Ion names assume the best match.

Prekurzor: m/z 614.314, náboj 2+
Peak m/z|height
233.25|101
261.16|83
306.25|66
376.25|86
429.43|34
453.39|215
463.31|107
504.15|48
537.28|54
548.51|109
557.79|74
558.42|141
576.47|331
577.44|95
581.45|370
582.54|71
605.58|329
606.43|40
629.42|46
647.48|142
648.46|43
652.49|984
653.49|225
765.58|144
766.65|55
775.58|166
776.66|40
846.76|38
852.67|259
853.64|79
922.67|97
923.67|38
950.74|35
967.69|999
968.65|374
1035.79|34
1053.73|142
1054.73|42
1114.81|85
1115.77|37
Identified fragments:
y(2) +MR 306.25
y(3) +F 453.39
y(4) +Q 581.45
y(5) +A 652.49
y(6) +L 765.58
y(7) +S 852.67
y(8) +D 967.69
y(9) +F 1114.81
b(2) +IF 261.16
b(3) +D 376.25
b(4) +S 463.31
b(5) +L 576.47
b(6) +A 647.48
b(7) +Q 775.58
b(8) +F 922.67
b(9) +M 1053.73
y(8)-NH3 950.74
b(5)-H2O 558.42
b(6)-H2O 629.42
b(9)-H2O 1035.79
a(2) 233.25
a(5) 548.51
precursor-H2O++ 605.58
b(5) 13C 577.44
y(4) 13C 582.54
b(6) 13C 648.46
y(5) 13C 653.49
y(6) 13C 766.65
b(7) 13C 776.66
y(7) 13C 853.64
b(8) 13C 923.67
y(8) 13C 968.65
b(9) 13C 1054.73
y(9) 13C 1115.77
Top hit: IFDSLAQFMR - firm, 99%
Formula: C56H86N14O15S
Intensity explained: 96%
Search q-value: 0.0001
Taxon: Selaginella moellendorffii
Order taken from the database: none

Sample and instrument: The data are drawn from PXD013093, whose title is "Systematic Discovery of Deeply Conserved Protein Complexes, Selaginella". Biological source: Selaginella moellendorffii. Experimental condition: run type: fraction series; material: green tissue; extract: native protein extract, size exclusion chromatography; fraction: SEC fraction 26. Protein cleavage by trypsin. The instrument was Orbitrap Fusion Lumos. MS2 resolution: low (0.5 m/z tolerance).